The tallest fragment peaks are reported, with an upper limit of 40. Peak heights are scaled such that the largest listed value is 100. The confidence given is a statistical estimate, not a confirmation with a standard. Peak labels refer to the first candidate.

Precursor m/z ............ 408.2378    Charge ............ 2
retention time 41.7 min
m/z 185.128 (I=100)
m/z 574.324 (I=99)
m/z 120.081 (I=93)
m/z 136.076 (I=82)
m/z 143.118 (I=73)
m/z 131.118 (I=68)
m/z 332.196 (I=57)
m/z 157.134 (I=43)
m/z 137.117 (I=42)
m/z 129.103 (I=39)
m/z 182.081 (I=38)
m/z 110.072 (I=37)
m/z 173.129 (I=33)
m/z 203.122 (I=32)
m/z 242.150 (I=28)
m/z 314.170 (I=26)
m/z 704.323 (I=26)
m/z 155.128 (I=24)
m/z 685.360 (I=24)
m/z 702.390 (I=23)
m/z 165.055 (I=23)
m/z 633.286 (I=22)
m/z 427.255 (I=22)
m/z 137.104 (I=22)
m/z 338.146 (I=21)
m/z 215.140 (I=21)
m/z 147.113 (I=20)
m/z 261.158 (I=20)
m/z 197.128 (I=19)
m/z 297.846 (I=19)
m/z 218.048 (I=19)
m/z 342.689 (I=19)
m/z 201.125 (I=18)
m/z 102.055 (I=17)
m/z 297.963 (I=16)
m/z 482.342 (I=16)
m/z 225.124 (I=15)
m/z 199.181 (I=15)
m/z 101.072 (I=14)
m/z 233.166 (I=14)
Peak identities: b2 (185.128), y4 (574.324), imm F (120.081), a2 (157.134), b3 (242.150), y6-NH3 (685.360), y3 (427.255), y6-H2O++ (342.689), imm E (102.055)
Interpretation: LAGFELR(+10)
Est. probability: 0.75

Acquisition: Sample details: organism: Homo sapiens; hepatitis C virus; strain: Huh7.5; material: cell lysate streptavidin pull-down; extract: biotinylated proteins, streptavidin enrichment, in-gel trypsin digest. Protease for the digest: trypsin. Instrument: Q Exactive; fragmentation: HCD.